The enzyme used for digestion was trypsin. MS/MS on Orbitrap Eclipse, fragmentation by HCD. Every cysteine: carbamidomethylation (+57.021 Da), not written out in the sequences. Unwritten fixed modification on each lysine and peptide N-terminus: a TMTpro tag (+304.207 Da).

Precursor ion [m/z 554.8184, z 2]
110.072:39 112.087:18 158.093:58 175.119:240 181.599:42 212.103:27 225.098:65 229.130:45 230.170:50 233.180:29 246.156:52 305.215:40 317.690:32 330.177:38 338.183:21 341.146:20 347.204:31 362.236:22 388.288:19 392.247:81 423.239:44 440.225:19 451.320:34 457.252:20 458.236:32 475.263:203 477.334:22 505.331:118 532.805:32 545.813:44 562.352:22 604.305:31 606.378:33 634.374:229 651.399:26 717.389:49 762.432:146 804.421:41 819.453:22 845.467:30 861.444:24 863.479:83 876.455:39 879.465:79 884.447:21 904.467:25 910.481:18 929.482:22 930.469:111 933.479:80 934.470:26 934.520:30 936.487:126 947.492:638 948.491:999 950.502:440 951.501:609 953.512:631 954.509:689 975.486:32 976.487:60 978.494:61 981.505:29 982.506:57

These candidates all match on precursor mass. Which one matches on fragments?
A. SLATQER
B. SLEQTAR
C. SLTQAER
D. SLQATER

Selected: B, SLEQTAR. Series b and y, matched ions: 6 for A, 12 for B, 7 for C and 6 for D.

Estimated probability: 99%
Labelled peaks:
R-NH3 immonium: 112.09
y1-NH3: 158.09
y1: 175.12
y2-NH3: 229.13
y2: 246.16
intact tag: 305.22
y3-NH3: 330.18
y3: 347.20
b1: 392.25
y4-H2O: 457.25
y4-NH3: 458.24
y4: 475.26
a2: 477.33
b2: 505.33
precursor-H2O++: 545.81
y5: 604.31
a3: 606.38
b3: 634.37
y6: 717.39
b4: 762.43
b5-H2O: 845.47
b5: 863.48
b6: 934.52